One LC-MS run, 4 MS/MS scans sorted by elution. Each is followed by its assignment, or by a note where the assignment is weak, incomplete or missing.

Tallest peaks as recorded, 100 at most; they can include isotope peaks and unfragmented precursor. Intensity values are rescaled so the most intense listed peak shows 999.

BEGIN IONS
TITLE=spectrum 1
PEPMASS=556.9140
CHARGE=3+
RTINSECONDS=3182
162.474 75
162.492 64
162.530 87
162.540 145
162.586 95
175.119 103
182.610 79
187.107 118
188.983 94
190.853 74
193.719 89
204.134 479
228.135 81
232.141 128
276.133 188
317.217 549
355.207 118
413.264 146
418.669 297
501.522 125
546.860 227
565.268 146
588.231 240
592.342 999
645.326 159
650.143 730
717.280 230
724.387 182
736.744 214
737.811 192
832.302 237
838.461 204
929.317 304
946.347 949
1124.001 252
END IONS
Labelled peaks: {"204.134": "y2 +GK", "317.217": "y3 +I", "592.342": "y5 +FQ", "588.231": "b5", "717.280": "b6 +E", "832.302": "b7 +D", "946.347": "b8 +N", "187.107": "y2-NH3", "929.317": "b8-NH3", "276.133": "internal FQ"}
Candidates, best first:
1. SDRNN[Deamidated]EDNMFQIGK (0.55)
2. SDRN[Deamidated]NEDNMFQIGK (0.40)
The fragments leave the site open.
Protein: Activated RNA polymerase II transcriptional coactivator p15 (LOC113078032, A0A6P6NC73); Residues: 53-66; Neutral mass: 1667.720 Da

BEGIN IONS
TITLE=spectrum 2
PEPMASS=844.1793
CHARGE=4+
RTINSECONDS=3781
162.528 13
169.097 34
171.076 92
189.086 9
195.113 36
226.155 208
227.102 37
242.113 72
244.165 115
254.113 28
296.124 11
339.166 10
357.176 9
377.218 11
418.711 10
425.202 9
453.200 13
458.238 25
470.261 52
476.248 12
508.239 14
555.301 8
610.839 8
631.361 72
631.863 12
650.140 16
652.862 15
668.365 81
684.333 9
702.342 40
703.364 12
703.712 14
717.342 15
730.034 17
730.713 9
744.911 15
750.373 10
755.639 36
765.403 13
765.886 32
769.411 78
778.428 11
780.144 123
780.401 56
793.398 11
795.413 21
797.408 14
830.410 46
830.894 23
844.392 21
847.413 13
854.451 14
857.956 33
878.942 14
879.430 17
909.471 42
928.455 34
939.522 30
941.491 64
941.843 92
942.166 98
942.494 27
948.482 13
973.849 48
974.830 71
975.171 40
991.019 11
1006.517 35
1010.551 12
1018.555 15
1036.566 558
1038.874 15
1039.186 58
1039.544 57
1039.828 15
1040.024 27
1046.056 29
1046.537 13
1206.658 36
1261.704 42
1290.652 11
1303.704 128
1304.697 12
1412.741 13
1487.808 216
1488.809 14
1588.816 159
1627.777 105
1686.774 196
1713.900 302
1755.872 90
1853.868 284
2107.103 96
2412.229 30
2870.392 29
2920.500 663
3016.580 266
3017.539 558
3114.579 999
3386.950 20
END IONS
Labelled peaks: {"244.165": "y2 +PK", "470.261": "y4 +PE", "668.365": "y6 +PT", "769.411": "y7 +T", "939.522": "y9 +AV", "1036.566": "y10 +P", "1261.704": "y12 +PK", "631.361": "y12++", "1487.808": "y14 +PE", "1713.900": "y16 +PE", "778.428": "y22+++", "909.471": "y25+++ +S[Phospho]PE", "2920.500": "y27 +PP", "3017.539": "y28 +P", "1006.517": "y28+++", "3114.579": "y29 +P", "1038.874": "y29+++", "189.086": "b2 +ST", "357.176": "b4 +AP", "830.894": "b16++", "879.430": "b17++ +P", "226.155": "y2-H2O", "1018.555": "y10-H2O", "1046.056": "y20-NH3++", "3016.580": "y29-H3PO4", "171.076": "b2-H2O", "242.113": "b3-H2O", "339.166": "b4-H2O", "717.342": "b8-H3PO4", "169.097": "internal AP", "195.113": "internal PP", "227.102": "internal PE", "425.202": "internal TPEP", "453.200": "internal PEPE", "631.863": "y12++ iso1", "1488.809": "y14 iso1"}
Candidates, best first:
1. STAPPPPS[Phospho]PEPKPPVTPEPEPKPAVTPTPEPK (0.35)
2. S[Phospho]TAPPPPSPEPKPPVTPEPEPKPAVTPTPEPK (0.30)
3. ST[Phospho]APPPPSPEPKPPVTPEPEPKPAVTPTPEPK (0.15)
4. STAPPPPSPEPKPPVT[Phospho]PEPEPKPAVTPTPEPK (0.15)
The fragments leave the site open.
Neutral mass: 3372.688 Da

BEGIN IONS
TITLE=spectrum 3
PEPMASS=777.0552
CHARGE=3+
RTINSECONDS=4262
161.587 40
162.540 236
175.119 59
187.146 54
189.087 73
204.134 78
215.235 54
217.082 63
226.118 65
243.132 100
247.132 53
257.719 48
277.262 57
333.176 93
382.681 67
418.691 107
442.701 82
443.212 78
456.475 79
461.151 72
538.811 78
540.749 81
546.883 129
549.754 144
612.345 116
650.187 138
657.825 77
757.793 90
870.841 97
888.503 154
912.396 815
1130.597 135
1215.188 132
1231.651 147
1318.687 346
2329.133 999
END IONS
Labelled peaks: {"204.134": "y2 +GK", "333.176": "y3 +E", "888.503": "y8", "1130.597": "y12", "1231.651": "y13 +T", "1318.687": "y14 +S", "217.082": "b2 +DT", "461.151": "b4 +ED", "912.396": "b8", "549.754": "b10++ +VS", "540.749": "b10-H2O++", "189.087": "a2", "243.132": "internal LE"}
Candidates, best first:
1. DTEDKVSHVSTGGGASLELLEGK (0.90)
Theoretical neutral mass: 2328.1445 Da; Precursor error: -0.3 ppm; Share of listed intensity explained: 44%; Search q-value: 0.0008; Neutral mass: 2328.144 Da; Specificity: one end was not made by the enzyme

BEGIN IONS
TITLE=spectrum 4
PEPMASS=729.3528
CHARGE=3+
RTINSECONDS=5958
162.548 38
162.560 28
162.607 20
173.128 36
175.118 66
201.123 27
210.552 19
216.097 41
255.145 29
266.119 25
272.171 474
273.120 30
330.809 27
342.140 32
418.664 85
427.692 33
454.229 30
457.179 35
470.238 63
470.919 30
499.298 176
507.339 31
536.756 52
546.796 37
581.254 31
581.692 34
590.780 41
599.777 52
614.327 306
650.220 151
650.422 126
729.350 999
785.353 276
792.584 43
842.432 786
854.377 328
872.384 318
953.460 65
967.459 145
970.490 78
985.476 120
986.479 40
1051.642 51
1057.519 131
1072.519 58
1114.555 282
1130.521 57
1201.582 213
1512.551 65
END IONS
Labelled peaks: {"175.118": "y1 +R", "272.171": "y2 +P", "499.298": "y4 +NI", "614.327": "y5 +D", "842.432": "y7 +ID", "970.490": "y8 +Q", "1057.519": "y9 +S", "1114.555": "y10 +G", "1201.582": "y11 +S", "785.353": "b7", "872.384": "b8 +S", "985.476": "b9 +L", "1072.519": "b10 +S", "536.756": "b10++", "255.145": "y2-NH3", "953.460": "y8-NH3", "854.377": "b8-H2O", "427.692": "b8-H2O++", "967.459": "b9-H2O", "599.777": "b12-H2O++", "201.123": "a2", "729.350": "prec+++", "216.097": "internal QS", "273.120": "internal QSG", "986.479": "b9 iso1"}
Candidates, best first:
1. N[Deamidated]LHQSGFSLSGSQIDDNIPR (0.90)
Theoretical neutral mass: 2185.0400 Da; Precursor error: -1.6 ppm; Share of listed intensity explained: 82%; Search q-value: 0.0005; Protein: Dihydropyrimidinase-related protein 2 (LOC113109711, A0A6P6Q720); Residues: 604-623; Neutral mass: 2185.037 Da

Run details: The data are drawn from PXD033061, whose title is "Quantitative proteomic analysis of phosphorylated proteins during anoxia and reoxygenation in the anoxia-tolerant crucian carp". The sample material stems from Carassius carassius. Experimental condition: material: brain; extract: phosphopeptides (TiO2 enrichment). Proteins were cut into peptides with trypsin. The instrument in this experiment was Q Exactive.